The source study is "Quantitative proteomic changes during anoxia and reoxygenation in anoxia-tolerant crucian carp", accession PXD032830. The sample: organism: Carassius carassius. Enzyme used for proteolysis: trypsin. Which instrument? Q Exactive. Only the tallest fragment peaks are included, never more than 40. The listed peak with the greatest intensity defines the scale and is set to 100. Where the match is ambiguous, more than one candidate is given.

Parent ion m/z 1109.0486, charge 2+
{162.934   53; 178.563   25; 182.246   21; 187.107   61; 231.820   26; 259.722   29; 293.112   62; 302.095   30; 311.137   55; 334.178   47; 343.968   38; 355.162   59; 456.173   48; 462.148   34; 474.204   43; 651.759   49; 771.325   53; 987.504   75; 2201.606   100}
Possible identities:
1) SVFYYEILNTPEQAC(cam)ALAK	low
Measured neutral mass: 2216.083 Da
Fragment annotation: y9 (987.50), b2 (187.11), b3 (334.18), b6-H2O (771.33), int PEQ (355.16), int YYE (456.17), int FYY (474.20)